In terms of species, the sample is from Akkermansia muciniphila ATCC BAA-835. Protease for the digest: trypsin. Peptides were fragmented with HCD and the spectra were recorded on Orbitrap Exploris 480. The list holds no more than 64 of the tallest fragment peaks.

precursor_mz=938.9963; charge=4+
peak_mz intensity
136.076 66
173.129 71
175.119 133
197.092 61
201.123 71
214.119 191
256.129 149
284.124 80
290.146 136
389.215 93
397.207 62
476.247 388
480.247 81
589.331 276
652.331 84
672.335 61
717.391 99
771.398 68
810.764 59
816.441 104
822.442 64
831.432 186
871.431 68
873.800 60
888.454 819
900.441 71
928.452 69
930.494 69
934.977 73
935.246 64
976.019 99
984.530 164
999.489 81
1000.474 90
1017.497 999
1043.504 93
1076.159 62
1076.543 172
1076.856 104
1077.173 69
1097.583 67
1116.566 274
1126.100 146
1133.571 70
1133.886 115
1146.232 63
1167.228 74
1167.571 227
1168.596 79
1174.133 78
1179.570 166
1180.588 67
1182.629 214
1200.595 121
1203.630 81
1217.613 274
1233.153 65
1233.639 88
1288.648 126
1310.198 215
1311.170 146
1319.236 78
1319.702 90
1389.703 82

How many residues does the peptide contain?
The peptide has 36 residues.

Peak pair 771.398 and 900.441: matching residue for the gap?
They sit 129.043 apart, and that matches glutamate (E) (residue mass 129.043).

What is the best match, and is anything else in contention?
VNGSSVQVEGPKGKLSWTLPEGITATVEGNQLSVDR (confidence 0.99)

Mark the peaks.
y9 at 1017.497; y8 at 888.454; y4 at 476.247; y5 at 589.331; y10 at 1116.566; y11 at 1217.613; b26-H2O++ at 1310.198; b2 at 214.119; y7 at 831.432; b19++ at 984.530; b22++ at 1126.100; y2 at 290.146; y1 at 175.119; y12 at 1288.648; y11-NH3 at 1200.595; y6 at 717.391; b19-NH3++ at 976.019; y3 at 389.215; y9-NH3 at 1000.474; y13 at 1389.703; y9-H2O at 999.489; int EGP at 284.124; int LS at 201.123; b9 at 900.441; int LS-CO at 173.129; y8-NH3 at 871.431; b8 at 771.398; b21++ at 1097.583; b24++ at 1233.153; b24+++ at 822.442; int LPEG at 397.207; b7 at 672.335; b2-NH3 at 197.092

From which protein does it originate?
Large ribosomal subunit protein uL6 (rplF, B2UQM5), residues 19 to 54.

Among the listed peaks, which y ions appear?
y1, y2, y3, y4, y5, y6, y7, y8, y9, y10, y11, y12 and y13.

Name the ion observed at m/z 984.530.
For m/z 984.530, the assignment is b19++: the first 19 residues (VNGSSVQVEGPKGKLSWTL), charge 2+.